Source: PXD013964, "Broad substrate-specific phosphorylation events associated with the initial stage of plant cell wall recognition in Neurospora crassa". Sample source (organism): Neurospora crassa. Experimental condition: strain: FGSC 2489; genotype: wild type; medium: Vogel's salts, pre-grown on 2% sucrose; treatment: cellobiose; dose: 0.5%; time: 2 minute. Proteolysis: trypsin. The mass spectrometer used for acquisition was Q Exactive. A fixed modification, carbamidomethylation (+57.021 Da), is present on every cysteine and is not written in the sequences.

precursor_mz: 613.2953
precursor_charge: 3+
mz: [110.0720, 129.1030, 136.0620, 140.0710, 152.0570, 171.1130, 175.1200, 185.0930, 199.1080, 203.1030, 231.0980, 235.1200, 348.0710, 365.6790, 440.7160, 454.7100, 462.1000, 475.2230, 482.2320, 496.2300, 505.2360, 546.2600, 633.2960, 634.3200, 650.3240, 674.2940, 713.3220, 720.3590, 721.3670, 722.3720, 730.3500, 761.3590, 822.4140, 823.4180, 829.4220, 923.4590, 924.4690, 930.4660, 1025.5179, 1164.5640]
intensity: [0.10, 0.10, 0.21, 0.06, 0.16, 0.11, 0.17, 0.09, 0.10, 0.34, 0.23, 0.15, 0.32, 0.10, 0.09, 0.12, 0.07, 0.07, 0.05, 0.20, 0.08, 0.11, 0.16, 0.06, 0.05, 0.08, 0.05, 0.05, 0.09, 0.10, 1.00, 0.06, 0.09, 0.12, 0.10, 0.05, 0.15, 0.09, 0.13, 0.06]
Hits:
  TEGEKEPHTVPSAGGGER (confidence 99%)
Mods: none
Formula: C75H120N24O30
Calculated mass: 1836.8602 Da
Share of listed intensity explained: 60%
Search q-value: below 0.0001
Order not fixed by the main ion series: T1-E2, G3-E6, P7-H8, G14-E17
Ions assigned: y1 175.1200, y5 475.2230, y6 546.2600, y7 633.2960, y8 730.3500, y8^2+ 365.6790, y9 829.4220, y10 930.4660, y12 1164.5640, b2 231.0980, b6 674.2940, b8^2+ 454.7100, b9^2+ 505.2360, y8-17 713.3220, b9-18^2+ 496.2300, a2 203.1030, int(PS) 185.0930, int(PH) 235.1200, imm(H) 110.0720